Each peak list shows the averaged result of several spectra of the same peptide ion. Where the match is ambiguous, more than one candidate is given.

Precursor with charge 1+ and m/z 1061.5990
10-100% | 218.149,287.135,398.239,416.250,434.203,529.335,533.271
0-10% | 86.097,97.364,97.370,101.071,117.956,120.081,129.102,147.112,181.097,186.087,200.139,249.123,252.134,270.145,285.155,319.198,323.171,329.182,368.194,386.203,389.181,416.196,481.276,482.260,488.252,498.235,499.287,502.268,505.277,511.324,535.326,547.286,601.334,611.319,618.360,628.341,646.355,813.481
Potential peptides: {"FTGQVLPTAK": "99%"}
Chemical formula: C49H80N12O14 | Monoisotopic mass: 1060.5917 Da | Intensity explained: 82% | Bond coverage: 7 of 9 | Protein match: 3-hydroxydecanoyl-[acyl-carrier-protein] dehydratase (fabA, P0A6Q3) | Location: 114-123 | Species: Escherichia coli | Stretches of unproven order: F1-T2, G3-Q4
What each peak is: imm(L/I) 86.10; imm(Q) 101.07; imm(F) 120.08; y1-H2O 129.10; y1 147.11; int GQ 186.09; y2-H2O 200.14; y2 218.15; b2 249.12; int PTA-H2O 252.13; int PTA 270.15; int GQV 285.16; int TGQ 287.14; y3 319.20; int TGQV 386.20; y4-H2O 398.24; y4 416.25; b4 434.20; a5 505.28; y5-H2O 511.32; y5 529.34; b5 533.27; a6 618.36; b6-H2O 628.34; b6 646.36; y8 813.48

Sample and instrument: Sampled organism(s): Escherichia coli. Method used for fragmentation: HCD.